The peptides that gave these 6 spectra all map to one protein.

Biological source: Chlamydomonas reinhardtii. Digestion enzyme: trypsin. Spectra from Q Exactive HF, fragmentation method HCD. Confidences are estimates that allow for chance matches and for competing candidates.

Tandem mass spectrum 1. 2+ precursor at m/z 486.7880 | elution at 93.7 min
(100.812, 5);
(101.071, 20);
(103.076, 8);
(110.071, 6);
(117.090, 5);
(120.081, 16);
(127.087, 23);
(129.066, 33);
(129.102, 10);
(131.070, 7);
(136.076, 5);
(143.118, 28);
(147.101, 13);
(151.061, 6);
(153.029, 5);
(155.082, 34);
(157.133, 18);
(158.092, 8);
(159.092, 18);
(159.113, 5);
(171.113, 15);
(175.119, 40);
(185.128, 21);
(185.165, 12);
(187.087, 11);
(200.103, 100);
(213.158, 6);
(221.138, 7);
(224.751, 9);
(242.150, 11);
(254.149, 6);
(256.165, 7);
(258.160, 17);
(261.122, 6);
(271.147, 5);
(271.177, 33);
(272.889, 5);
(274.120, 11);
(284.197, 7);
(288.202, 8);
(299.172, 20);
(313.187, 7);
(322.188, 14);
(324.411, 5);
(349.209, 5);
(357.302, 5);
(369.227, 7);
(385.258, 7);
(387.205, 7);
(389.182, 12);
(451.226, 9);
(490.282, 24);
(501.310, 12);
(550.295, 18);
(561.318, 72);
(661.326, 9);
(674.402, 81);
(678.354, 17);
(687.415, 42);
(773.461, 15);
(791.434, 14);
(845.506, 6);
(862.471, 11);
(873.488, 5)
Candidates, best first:
1. GAAVIAAMLR, confident, 99%
Peak annotations:
(100.812, 5) "unassigned";
(101.071, 20) "a2";
(103.076, 8) "unassigned";
(110.071, 6) "unassigned";
(117.090, 5) "unassigned";
(120.081, 16) "unassigned";
(127.087, 23) "unassigned";
(129.066, 33) "b2";
(129.102, 10) "unassigned";
(131.070, 7) "unassigned";
(136.076, 5) "unassigned";
(143.118, 28) "internal-AV-28";
(147.101, 13) "unassigned";
(151.061, 6) "unassigned";
(153.029, 5) "unassigned";
(155.082, 34) "unassigned";
(157.133, 18) "internal-IA-28";
(158.092, 8) "y1-17";
(159.092, 18) "unassigned";
(159.113, 5) "unassigned";
(171.113, 15) "internal-AV";
(175.119, 40) "y1";
(185.128, 21) "internal-IA";
(185.165, 12) "internal-VI-28";
(187.087, 11) "unassigned";
(200.103, 100) "b3";
(213.158, 6) "internal-VI";
(221.138, 7) "unassigned";
(224.751, 9) "unassigned";
(242.150, 11) "internal-AAV";
(254.149, 6) "unassigned";
(256.165, 7) "internal-IAA";
(258.160, 17) "unassigned";
(261.122, 6) "unassigned";
(271.147, 5) "unassigned";
(271.177, 33) "y2-17";
(272.889, 5) "unassigned";
(274.120, 11) "internal-AAM";
(284.197, 7) "internal-AVI";
(288.202, 8) "y2";
(299.172, 20) "b4";
(313.187, 7) "unassigned";
(322.188, 14) "unassigned";
(324.411, 5) "unassigned";
(349.209, 5) "unassigned";
(357.302, 5) "unassigned";
(369.227, 7) "unassigned";
(385.258, 7) "unassigned";
(387.205, 7) "internal-IAAM";
(389.182, 12) "unassigned";
(451.226, 9) "unassigned";
(490.282, 24) "y4";
(501.310, 12) "unassigned";
(550.295, 18) "unassigned";
(561.318, 72) "y5";
(661.326, 9) "unassigned";
(674.402, 81) "y6";
(678.354, 17) "unassigned";
(687.415, 42) "unassigned";
(773.461, 15) "unassigned";
(791.434, 14) "unassigned";
(845.506, 6) "unassigned";
(862.471, 11) "unassigned";
(873.488, 5) "unassigned"

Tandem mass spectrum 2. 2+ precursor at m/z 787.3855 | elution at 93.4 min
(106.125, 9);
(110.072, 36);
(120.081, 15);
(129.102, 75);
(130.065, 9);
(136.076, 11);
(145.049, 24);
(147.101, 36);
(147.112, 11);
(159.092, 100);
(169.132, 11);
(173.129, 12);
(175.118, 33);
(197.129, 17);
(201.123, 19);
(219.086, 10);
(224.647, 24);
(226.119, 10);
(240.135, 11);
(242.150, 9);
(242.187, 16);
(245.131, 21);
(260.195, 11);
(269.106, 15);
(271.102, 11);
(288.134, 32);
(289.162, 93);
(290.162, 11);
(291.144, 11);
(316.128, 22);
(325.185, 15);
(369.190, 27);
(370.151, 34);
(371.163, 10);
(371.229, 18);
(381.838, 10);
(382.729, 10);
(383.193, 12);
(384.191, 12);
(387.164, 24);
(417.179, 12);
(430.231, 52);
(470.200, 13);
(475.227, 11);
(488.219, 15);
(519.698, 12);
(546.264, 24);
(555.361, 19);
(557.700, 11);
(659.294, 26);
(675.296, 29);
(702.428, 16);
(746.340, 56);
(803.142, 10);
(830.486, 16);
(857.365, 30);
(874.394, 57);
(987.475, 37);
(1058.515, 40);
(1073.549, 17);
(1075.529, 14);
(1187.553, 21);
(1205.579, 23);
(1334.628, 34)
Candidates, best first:
1. VTWEALQAEAADNR, confident, 99%
Peak annotations:
(106.125, 9) "unassigned";
(110.072, 36) "unassigned";
(120.081, 15) "unassigned";
(129.102, 75) "unassigned";
(130.065, 9) "unassigned";
(136.076, 11) "unassigned";
(145.049, 24) "unassigned";
(147.101, 36) "unassigned";
(147.112, 11) "unassigned";
(159.092, 100) "imm. W";
(169.132, 11) "unassigned";
(173.129, 12) "a2";
(175.118, 33) "y1";
(197.129, 17) "unassigned";
(201.123, 19) "b2";
(219.086, 10) "unassigned";
(224.647, 24) "unassigned";
(226.119, 10) "unassigned";
(240.135, 11) "unassigned";
(242.150, 9) "internal-LQ";
(242.187, 16) "unassigned";
(245.131, 21) "unassigned";
(260.195, 11) "unassigned";
(269.106, 15) "unassigned";
(271.102, 11) "unassigned";
(288.134, 32) "internal-TW";
(289.162, 93) "y2";
(290.162, 11) "unassigned";
(291.144, 11) "unassigned";
(316.128, 22) "internal-WE";
(325.185, 15) "unassigned";
(369.190, 27) "b3-18";
(370.151, 34) "unassigned";
(371.163, 10) "unassigned";
(371.229, 18) "unassigned";
(381.838, 10) "unassigned";
(382.729, 10) "unassigned";
(383.193, 12) "unassigned";
(384.191, 12) "unassigned";
(387.164, 24) "y3-17";
(417.179, 12) "unassigned";
(430.231, 52) "unassigned";
(470.200, 13) "unassigned";
(475.227, 11) "y4";
(488.219, 15) "unassigned";
(519.698, 12) "unassigned";
(546.264, 24) "y5";
(555.361, 19) "unassigned";
(557.700, 11) "unassigned";
(659.294, 26) "unassigned";
(675.296, 29) "y6";
(702.428, 16) "unassigned";
(746.340, 56) "y7";
(803.142, 10) "unassigned";
(830.486, 16) "unassigned";
(857.365, 30) "y8-17";
(874.394, 57) "y8";
(987.475, 37) "y9";
(1058.515, 40) "y10";
(1073.549, 17) "unassigned";
(1075.529, 14) "unassigned";
(1187.553, 21) "y11";
(1205.579, 23) "unassigned";
(1334.628, 34) "unassigned"

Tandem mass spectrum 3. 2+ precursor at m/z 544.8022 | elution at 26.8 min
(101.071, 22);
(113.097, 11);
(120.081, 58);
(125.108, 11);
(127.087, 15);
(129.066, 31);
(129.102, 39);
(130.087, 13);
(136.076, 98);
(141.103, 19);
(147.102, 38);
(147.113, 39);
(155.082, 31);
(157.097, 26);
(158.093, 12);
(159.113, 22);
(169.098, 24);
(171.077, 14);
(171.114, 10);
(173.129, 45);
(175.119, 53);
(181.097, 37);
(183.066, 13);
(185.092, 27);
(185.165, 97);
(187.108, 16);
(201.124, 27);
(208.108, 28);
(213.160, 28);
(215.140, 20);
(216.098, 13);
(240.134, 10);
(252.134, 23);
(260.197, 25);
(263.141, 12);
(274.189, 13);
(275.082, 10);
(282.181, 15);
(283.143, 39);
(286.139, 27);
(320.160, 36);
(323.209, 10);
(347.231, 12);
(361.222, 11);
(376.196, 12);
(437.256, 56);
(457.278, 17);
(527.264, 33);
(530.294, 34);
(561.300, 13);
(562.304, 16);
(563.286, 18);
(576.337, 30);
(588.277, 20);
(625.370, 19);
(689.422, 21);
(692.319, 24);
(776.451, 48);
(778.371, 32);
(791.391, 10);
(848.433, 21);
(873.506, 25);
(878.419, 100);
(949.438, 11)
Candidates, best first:
1. GASPSLTQSIK, confident, 99%
Peak annotations:
(101.071, 22) "a2";
(113.097, 11) "unassigned";
(120.081, 58) "unassigned";
(125.108, 11) "unassigned";
(127.087, 15) "unassigned";
(129.066, 31) "b2";
(129.102, 39) "y1-18";
(130.087, 13) "y1-17";
(136.076, 98) "unassigned";
(141.103, 19) "unassigned";
(147.102, 38) "unassigned";
(147.113, 39) "y1";
(155.082, 31) "unassigned";
(157.097, 26) "unassigned";
(158.093, 12) "unassigned";
(159.113, 22) "unassigned";
(169.098, 24) "unassigned";
(171.077, 14) "unassigned";
(171.114, 10) "unassigned";
(173.129, 45) "unassigned";
(175.119, 53) "unassigned";
(181.097, 37) "unassigned";
(183.066, 13) "unassigned";
(185.092, 27) "unassigned";
(185.165, 97) "unassigned";
(187.108, 16) "unassigned";
(201.124, 27) "unassigned";
(208.108, 28) "unassigned";
(213.160, 28) "unassigned";
(215.140, 20) "unassigned";
(216.098, 13) "b3";
(240.134, 10) "unassigned";
(252.134, 23) "unassigned";
(260.197, 25) "y2";
(263.141, 12) "unassigned";
(274.189, 13) "unassigned";
(275.082, 10) "unassigned";
(282.181, 15) "unassigned";
(283.143, 39) "unassigned";
(286.139, 27) "unassigned";
(320.160, 36) "unassigned";
(323.209, 10) "unassigned";
(347.231, 12) "y3";
(361.222, 11) "unassigned";
(376.196, 12) "unassigned";
(437.256, 56) "y8(2+)";
(457.278, 17) "y4-18";
(527.264, 33) "unassigned";
(530.294, 34) "unassigned";
(561.300, 13) "unassigned";
(562.304, 16) "unassigned";
(563.286, 18) "unassigned";
(576.337, 30) "y5";
(588.277, 20) "unassigned";
(625.370, 19) "unassigned";
(689.422, 21) "y6";
(692.319, 24) "unassigned";
(776.451, 48) "y7";
(778.371, 32) "unassigned";
(791.391, 10) "unassigned";
(848.433, 21) "unassigned";
(873.506, 25) "y8";
(878.419, 100) "unassigned";
(949.438, 11) "unassigned"

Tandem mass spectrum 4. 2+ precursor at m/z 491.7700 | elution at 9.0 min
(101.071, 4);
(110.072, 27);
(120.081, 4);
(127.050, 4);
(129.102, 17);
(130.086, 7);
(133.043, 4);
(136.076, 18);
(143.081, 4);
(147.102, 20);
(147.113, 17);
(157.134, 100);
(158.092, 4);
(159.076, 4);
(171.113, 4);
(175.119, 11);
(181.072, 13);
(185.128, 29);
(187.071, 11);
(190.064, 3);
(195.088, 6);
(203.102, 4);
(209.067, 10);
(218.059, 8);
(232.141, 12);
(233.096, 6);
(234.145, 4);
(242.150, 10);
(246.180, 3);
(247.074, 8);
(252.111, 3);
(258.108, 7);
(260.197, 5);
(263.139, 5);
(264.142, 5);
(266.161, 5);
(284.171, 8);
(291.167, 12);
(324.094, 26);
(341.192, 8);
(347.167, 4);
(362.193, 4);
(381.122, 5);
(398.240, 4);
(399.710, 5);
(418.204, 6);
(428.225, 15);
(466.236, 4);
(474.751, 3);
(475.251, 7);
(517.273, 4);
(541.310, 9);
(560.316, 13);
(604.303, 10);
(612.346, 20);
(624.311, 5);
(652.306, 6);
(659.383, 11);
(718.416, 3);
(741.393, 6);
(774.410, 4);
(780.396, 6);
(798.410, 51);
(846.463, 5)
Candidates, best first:
1. ALGEALSGHK, confident, 99%
Peak annotations:
(101.071, 4) "unassigned";
(110.072, 27) "imm. H";
(120.081, 4) "unassigned";
(127.050, 4) "unassigned";
(129.102, 17) "y1-18";
(130.086, 7) "y1-17";
(133.043, 4) "unassigned";
(136.076, 18) "unassigned";
(143.081, 4) "unassigned";
(147.102, 20) "unassigned";
(147.113, 17) "y1";
(157.134, 100) "a2";
(158.092, 4) "unassigned";
(159.076, 4) "internal-GE-28";
(171.113, 4) "internal-LG";
(175.119, 11) "unassigned";
(181.072, 13) "unassigned";
(185.128, 29) "b2";
(187.071, 11) "internal-GE";
(190.064, 3) "unassigned";
(195.088, 6) "internal-GH";
(203.102, 4) "unassigned";
(209.067, 10) "unassigned";
(218.059, 8) "unassigned";
(232.141, 12) "unassigned";
(233.096, 6) "unassigned";
(234.145, 4) "unassigned";
(242.150, 10) "b3";
(246.180, 3) "unassigned";
(247.074, 8) "unassigned";
(252.111, 3) "unassigned";
(258.108, 7) "internal-GEA";
(260.197, 5) "unassigned";
(263.139, 5) "unassigned";
(264.142, 5) "unassigned";
(266.161, 5) "y2-18";
(284.171, 8) "y2";
(291.167, 12) "unassigned";
(324.094, 26) "unassigned";
(341.192, 8) "y3";
(347.167, 4) "unassigned";
(362.193, 4) "y7-18(2+)";
(381.122, 5) "unassigned";
(398.240, 4) "unassigned";
(399.710, 5) "y8(2+)";
(418.204, 6) "unassigned";
(428.225, 15) "y4";
(466.236, 4) "unassigned";
(474.751, 3) "unassigned";
(475.251, 7) "unassigned";
(517.273, 4) "unassigned";
(541.310, 9) "y5";
(560.316, 13) "unassigned";
(604.303, 10) "unassigned";
(612.346, 20) "y6";
(624.311, 5) "unassigned";
(652.306, 6) "unassigned";
(659.383, 11) "unassigned";
(718.416, 3) "unassigned";
(741.393, 6) "y7";
(774.410, 4) "unassigned";
(780.396, 6) "y8-18";
(798.410, 51) "y8";
(846.463, 5) "unassigned"

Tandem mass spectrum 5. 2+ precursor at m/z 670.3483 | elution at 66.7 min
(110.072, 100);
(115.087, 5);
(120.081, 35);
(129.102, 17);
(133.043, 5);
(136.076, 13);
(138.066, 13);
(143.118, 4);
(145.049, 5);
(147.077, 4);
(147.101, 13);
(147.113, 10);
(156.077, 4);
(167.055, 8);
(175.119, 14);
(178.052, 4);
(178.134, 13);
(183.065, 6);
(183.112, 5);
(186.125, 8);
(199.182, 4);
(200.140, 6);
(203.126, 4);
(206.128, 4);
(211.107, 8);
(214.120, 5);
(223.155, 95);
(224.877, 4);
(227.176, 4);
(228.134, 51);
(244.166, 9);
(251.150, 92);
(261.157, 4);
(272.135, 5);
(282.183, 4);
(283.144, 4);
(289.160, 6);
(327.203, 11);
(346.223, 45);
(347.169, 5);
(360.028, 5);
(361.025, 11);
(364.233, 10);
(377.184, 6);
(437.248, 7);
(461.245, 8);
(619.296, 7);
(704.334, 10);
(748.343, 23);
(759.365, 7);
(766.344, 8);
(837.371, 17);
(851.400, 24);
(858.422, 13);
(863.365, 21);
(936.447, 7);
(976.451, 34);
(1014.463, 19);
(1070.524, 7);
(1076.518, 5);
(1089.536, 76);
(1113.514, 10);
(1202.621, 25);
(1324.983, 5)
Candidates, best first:
1. HLLLDEC(cam)GLGGR, fairly confident, 90%
Peak annotations:
(110.072, 100) "imm. H";
(115.087, 5) "unassigned";
(120.081, 35) "unassigned";
(129.102, 17) "unassigned";
(133.043, 5) "imm. C(cam)";
(136.076, 13) "unassigned";
(138.066, 13) "unassigned";
(143.118, 4) "unassigned";
(145.049, 5) "unassigned";
(147.077, 4) "unassigned";
(147.101, 13) "unassigned";
(147.113, 10) "unassigned";
(156.077, 4) "unassigned";
(167.055, 8) "unassigned";
(175.119, 14) "y1";
(178.052, 4) "unassigned";
(178.134, 13) "unassigned";
(183.065, 6) "unassigned";
(183.112, 5) "unassigned";
(186.125, 8) "unassigned";
(199.182, 4) "internal-LL-28";
(200.140, 6) "unassigned";
(203.126, 4) "unassigned";
(206.128, 4) "unassigned";
(211.107, 8) "unassigned";
(214.120, 5) "unassigned";
(223.155, 95) "a2";
(224.877, 4) "unassigned";
(227.176, 4) "internal-LL";
(228.134, 51) "unassigned";
(244.166, 9) "unassigned";
(251.150, 92) "b2";
(261.157, 4) "unassigned";
(272.135, 5) "y3-17";
(282.183, 4) "unassigned";
(283.144, 4) "unassigned";
(289.160, 6) "y3";
(327.203, 11) "unassigned";
(346.223, 45) "b3-18";
(347.169, 5) "unassigned";
(360.028, 5) "unassigned";
(361.025, 11) "unassigned";
(364.233, 10) "b3";
(377.184, 6) "unassigned";
(437.248, 7) "unassigned";
(461.245, 8) "unassigned";
(619.296, 7) "y6";
(704.334, 10) "unassigned";
(748.343, 23) "y7";
(759.365, 7) "unassigned";
(766.344, 8) "unassigned";
(837.371, 17) "unassigned";
(851.400, 24) "unassigned";
(858.422, 13) "unassigned";
(863.365, 21) "y8";
(936.447, 7) "unassigned";
(976.451, 34) "y9";
(1014.463, 19) "unassigned";
(1070.524, 7) "unassigned";
(1076.518, 5) "unassigned";
(1089.536, 76) "y10";
(1113.514, 10) "unassigned";
(1202.621, 25) "y11";
(1324.983, 5) "unassigned"
Likely also present: INVYFNEATGGR (2+), giving 228.134 [b2], 327.203 [b3], 461.245 [y5], 704.334 [y7], 851.400 [y8], 1014.463 [y9]

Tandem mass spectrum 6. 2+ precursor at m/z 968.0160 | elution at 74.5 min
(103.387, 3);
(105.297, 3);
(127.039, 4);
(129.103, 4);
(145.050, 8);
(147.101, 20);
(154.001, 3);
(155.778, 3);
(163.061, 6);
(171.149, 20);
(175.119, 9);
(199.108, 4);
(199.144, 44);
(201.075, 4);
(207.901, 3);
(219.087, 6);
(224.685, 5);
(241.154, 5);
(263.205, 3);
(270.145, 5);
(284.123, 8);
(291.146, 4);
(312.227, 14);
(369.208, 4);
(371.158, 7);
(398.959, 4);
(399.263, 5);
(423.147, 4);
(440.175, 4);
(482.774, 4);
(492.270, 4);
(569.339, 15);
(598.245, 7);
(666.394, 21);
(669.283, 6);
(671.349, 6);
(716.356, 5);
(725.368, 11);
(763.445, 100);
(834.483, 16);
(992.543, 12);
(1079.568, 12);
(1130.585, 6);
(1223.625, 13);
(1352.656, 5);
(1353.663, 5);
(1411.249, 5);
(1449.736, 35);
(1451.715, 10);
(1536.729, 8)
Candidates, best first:
1. VVLSSPEGSSGTAPPPPVTR, confident, 99%
Peak annotations:
(103.387, 3) "unassigned";
(105.297, 3) "unassigned";
(127.039, 4) "unassigned";
(129.103, 4) "unassigned";
(145.050, 8) "unassigned";
(147.101, 20) "unassigned";
(154.001, 3) "unassigned";
(155.778, 3) "unassigned";
(163.061, 6) "unassigned";
(171.149, 20) "a2";
(175.119, 9) "y1";
(199.108, 4) "unassigned";
(199.144, 44) "b2";
(201.075, 4) "unassigned";
(207.901, 3) "unassigned";
(219.087, 6) "unassigned";
(224.685, 5) "unassigned";
(241.154, 5) "unassigned";
(263.205, 3) "unassigned";
(270.145, 5) "internal-TAP";
(284.123, 8) "internal-PEG";
(291.146, 4) "unassigned";
(312.227, 14) "b3";
(369.208, 4) "unassigned";
(371.158, 7) "internal-SPEG";
(398.959, 4) "unassigned";
(399.263, 5) "b4";
(423.147, 4) "unassigned";
(440.175, 4) "unassigned";
(482.774, 4) "unassigned";
(492.270, 4) "unassigned";
(569.339, 15) "y5";
(598.245, 7) "unassigned";
(666.394, 21) "y6";
(669.283, 6) "unassigned";
(671.349, 6) "unassigned";
(716.356, 5) "y15-18(2+)";
(725.368, 11) "y15(2+)";
(763.445, 100) "y7";
(834.483, 16) "y8";
(992.543, 12) "y10";
(1079.568, 12) "y11";
(1130.585, 6) "unassigned";
(1223.625, 13) "y13";
(1352.656, 5) "y14";
(1353.663, 5) "y14 isotope";
(1411.249, 5) "unassigned";
(1449.736, 35) "y15";
(1451.715, 10) "unassigned";
(1536.729, 8) "unassigned"

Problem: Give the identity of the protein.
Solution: Uncharacterized protein (CHLRE_01g022750v5, A0A2K3E663).